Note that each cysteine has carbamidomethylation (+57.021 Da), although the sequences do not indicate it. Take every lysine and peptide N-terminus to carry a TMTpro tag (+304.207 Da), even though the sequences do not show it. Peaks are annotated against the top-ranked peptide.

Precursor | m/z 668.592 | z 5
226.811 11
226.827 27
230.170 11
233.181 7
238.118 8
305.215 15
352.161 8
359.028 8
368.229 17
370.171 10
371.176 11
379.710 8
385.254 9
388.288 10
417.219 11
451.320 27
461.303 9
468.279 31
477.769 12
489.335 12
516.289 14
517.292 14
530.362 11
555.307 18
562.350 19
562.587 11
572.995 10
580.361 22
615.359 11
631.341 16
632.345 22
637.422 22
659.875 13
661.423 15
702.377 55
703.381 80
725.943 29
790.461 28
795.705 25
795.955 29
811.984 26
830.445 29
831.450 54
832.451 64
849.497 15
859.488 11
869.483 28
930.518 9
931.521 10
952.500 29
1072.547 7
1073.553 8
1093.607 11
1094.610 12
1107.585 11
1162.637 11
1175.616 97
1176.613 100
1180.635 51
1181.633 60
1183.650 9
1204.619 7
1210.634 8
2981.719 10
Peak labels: tag ion = 305.215 | y1 = 451.320 | b3 = 562.350 | b10^3+ = 572.995 | y2 = 580.361 | b4 = 661.423 | b8^2+ = 725.943 | b9^2+ = 790.461 | y9^2+ = 811.984 | y7 = 1093.607 | y7 13C = 1094.610
Top candidate: GTVVIEKDEHPKPDSTLEK [strong, 90%]
Modified residues: only the fixed ones
Calculated mass: 3337.9239 Da
Share of listed intensity explained: 15%
Bonds covered: 8 of 18
Source protein: AtoB protein (atoB, Q6MQQ6)
Protein positions: 210-228
Organism: Bdellovibrio bacteriovorus
Neutral mass: 3337.924 Da
Residues whose order the peaks leave open: G1-V3, I5-D8, P11-K12, P13-L17
Likely interfering peptide: YSPVSNPLR [z=2] - y3 = 385.254 | b2 = 555.307 | y8 = 869.483 | b6 = 952.500 | b8 = 1162.637

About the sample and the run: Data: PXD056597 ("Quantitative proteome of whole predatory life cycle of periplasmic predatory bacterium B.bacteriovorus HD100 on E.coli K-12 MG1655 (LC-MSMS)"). Sample organism: Bdellovibrio bacteriovorus HD100. Recorded for this sample: strain: HD100 and K-12 MG1655; material: cell pellet; genotype: wild type; medium: Ca/HEPES buffer. Digestion enzyme: trypsin. Spectra from Orbitrap Fusion Lumos.